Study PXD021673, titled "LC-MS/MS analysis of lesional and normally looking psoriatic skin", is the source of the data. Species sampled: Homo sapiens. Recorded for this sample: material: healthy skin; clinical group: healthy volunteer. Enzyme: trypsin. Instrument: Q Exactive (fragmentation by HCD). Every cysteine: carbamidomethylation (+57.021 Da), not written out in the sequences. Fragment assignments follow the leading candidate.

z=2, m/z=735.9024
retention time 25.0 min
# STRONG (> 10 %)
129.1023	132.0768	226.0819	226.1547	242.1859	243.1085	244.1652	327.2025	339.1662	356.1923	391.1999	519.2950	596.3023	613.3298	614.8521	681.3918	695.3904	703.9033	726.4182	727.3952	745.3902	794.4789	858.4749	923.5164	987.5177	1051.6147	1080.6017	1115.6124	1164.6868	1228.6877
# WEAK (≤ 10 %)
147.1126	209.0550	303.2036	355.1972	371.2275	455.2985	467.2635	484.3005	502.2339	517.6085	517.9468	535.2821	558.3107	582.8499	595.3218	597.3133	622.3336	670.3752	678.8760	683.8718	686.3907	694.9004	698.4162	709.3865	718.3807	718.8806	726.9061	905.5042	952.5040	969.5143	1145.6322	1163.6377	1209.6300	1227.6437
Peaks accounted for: 147.11 (y1) | 244.17 (y2) | 391.20 (y3) | 519.30 (y4) | 745.39 (y6) | 858.47 (y7) | 987.52 (y8) | 1115.61 (y9) | 558.31 (y9²⁺) | 1228.69 (y10) | 614.85 (y10²⁺) | 678.88 (y11²⁺) | 243.11 (b2) | 356.19 (b3) | 613.33 (b5) | 726.42 (b6) | 952.50 (b8) | 1080.60 (b9) | 1227.64 (b10) | 129.10 (y1-H2O) | 226.15 (y2-H2O) | 327.20 (y3-CH4SO) | 455.30 (y4-CH4SO) | 681.39 (y6-CH4SO) | 794.48 (y7-CH4SO) | 923.52 (y8-CH4SO) | 969.51 (y8-H2O) | 1051.61 (y9-CH4SO) | 582.85 (y10-CH4SO²⁺) | 226.08 (b2-NH3) | 339.17 (b3-NH3) | 467.26 (b4-NH3) | 595.32 (b5-H2O) | 596.30 (b5-NH3) | 709.39 (b6-NH3) | 355.20 (b6-NH3²⁺) | 1163.64 (b10-CH4SO) | 1209.63 (b10-H2O) | 698.42 (a6) | 703.90 (prec-CH4SO²⁺) | 727.40 (prec-NH3²⁺) | 242.19 (internal-LK) | 371.23 (internal-LKE) | 502.23 (internal-PEKM(+15.99))
Match: NQLKELPEKM(+15.99)PK
Estimated probability: 0.99
Backbone bonds with an ion: 10 of 11 | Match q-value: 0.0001